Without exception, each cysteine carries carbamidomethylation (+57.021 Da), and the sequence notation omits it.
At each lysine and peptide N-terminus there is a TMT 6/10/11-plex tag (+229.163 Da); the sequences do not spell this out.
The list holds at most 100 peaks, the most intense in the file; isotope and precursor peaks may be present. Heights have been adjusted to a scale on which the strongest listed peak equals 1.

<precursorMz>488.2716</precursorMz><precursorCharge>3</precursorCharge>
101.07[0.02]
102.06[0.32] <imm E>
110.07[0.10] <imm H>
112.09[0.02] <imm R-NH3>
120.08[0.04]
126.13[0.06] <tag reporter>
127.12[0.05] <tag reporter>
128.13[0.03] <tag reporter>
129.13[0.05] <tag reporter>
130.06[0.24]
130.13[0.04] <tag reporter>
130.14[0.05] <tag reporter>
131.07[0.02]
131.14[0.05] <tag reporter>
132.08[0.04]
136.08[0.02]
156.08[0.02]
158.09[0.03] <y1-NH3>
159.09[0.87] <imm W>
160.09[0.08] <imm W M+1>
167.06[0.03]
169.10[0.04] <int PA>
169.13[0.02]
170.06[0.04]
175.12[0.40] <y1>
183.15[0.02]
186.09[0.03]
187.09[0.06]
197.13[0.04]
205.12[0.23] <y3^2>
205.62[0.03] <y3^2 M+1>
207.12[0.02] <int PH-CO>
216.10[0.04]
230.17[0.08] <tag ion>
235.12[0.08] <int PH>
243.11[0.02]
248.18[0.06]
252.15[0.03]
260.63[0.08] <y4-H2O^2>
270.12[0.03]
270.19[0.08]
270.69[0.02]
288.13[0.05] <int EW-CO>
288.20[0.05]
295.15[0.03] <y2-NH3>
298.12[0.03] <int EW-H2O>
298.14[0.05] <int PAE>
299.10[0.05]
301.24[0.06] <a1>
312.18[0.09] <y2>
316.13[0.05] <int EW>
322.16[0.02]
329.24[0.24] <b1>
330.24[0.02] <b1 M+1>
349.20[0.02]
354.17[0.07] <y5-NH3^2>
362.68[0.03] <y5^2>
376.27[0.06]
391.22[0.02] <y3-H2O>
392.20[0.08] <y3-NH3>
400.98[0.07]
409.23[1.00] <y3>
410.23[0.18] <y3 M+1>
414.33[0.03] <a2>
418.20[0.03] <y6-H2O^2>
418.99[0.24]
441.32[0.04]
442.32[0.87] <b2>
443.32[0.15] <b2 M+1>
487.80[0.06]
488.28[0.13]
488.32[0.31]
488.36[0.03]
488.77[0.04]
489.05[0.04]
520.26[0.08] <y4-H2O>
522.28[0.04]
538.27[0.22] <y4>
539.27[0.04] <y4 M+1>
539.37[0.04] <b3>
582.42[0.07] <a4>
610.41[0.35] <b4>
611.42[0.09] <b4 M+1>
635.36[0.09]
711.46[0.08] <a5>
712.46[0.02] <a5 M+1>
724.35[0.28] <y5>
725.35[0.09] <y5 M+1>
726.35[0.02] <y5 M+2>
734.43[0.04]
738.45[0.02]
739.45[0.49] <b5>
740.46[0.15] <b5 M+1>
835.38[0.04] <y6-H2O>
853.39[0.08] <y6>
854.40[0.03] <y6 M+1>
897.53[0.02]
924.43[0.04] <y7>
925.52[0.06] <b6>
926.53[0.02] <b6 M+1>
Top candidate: VLPAEWEPHR (confidence 0.99)
Theoretical neutral mass: 1461.7931 Da; Share of listed intensity explained: 78%; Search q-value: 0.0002; Order not shown by the fragments: none

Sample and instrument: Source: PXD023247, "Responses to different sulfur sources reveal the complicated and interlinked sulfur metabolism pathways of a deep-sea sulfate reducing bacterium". Species of origin: Oceanidesulfovibrio marinus. Sample details: run type: fraction series; strain: CS1; material: cells. Peptides were produced with trypsin as the protease. The mass spectrometer used was Q Exactive Plus, with HCD as the fragmentation method.